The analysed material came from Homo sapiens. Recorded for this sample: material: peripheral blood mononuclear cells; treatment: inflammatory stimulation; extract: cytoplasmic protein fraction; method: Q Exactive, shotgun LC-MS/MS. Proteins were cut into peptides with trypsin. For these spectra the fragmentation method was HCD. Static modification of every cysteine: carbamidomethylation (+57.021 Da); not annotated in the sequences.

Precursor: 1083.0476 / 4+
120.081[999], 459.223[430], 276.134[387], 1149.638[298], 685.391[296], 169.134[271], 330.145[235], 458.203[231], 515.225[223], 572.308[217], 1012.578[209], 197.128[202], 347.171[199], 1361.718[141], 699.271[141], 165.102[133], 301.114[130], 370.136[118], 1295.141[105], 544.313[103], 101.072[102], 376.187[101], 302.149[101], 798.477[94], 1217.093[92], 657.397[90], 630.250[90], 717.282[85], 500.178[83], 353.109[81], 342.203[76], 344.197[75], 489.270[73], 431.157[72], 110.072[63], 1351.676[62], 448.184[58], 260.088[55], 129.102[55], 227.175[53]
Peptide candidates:
- [-17.0265]-QAFQGDSIPVFDLLILGVGPDGHTCSLFPDHPLLQEREK	fairly confident
Formula: C196H298N50O59S
Mass error: +0.9 ppm
Backbone bonds with an ion: 11 of 38
Source protein: 6-phosphogluconolactonase (PGLS, O95336)
Position in protein: 132-170
Protein's organism: Homo sapiens
Labelled peaks:
  101.07 immonium Q
  110.07 immonium H
  120.08 immonium F
  129.10 y1-18
  169.13 int(PV-28)
  197.13 int(PV)
  227.18 int(LL)
  260.09 int(GDS)
  276.13 int(FQ)
  301.11 int(QGD)
  302.15 a3
  330.15 b3
  342.20 int(DLL)
  344.20 int(PVF)
  347.17 int(AFQ)
  376.19 int(FDL)
  448.18 int(FQGD)
  458.20 b4
  459.22 int(PVFD)
  489.27 int(FDLL)
  515.23 b5
  572.31 int(PVFDL)
  630.25 b6
  685.39 int(PVFDLL)
  699.27 b7-18
  717.28 b7
  1012.58 y8
  1149.64 y9
  1217.09 y21(2+)
  1295.14 y23(2+)
  1351.68 y24(2+)
  1361.72 y11